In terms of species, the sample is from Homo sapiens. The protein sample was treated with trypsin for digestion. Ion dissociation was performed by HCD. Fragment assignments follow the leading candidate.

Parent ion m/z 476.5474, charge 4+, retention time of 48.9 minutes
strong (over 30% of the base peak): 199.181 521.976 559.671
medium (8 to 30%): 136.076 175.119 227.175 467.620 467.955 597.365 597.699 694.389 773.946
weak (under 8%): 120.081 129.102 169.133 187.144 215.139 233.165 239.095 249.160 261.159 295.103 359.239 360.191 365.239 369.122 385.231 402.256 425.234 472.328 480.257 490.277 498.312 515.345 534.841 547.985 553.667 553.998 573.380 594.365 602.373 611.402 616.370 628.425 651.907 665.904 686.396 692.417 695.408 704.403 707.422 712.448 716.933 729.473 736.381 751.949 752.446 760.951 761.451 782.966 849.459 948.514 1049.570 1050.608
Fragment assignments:
mz,ion
175.12,y_1
402.26,y_3
515.35,y_4
628.43,y_5
729.47,y_6
365.24,y_6 2+
594.37,y_10 2+
467.62,y_12 3+
521.98,y_13 3+
559.67,y_14 3+
597.37,y_15 3+
227.18,b_2
385.23,y_3-NH3
498.31,y_4-NH3
611.40,y_5-NH3
712.45,y_6-NH3
692.42,y_12-NH3 2+
773.95,y_13-NH3 2+
199.18,a_2
187.14,internal TL-CO
215.14,internal TL
360.19,internal PVY
490.28,internal IYGR
136.08,immonium Y
467.96,y_12 3+ 13C
597.70,y_15 3+ 13C
Possible identities:
1. LLIYGRPVYVTLIARR (very strong)
Mods: none
Calculated mass: 1902.1567 Da
Share of listed intensity explained: 75%
Backbone bonds with an ion: 10 of 15
Protein's organism: Homo sapiens
Precursor neutral mass: 1902.160 Da
Order taken from the database: G5-R6, P7-V10, A14-R15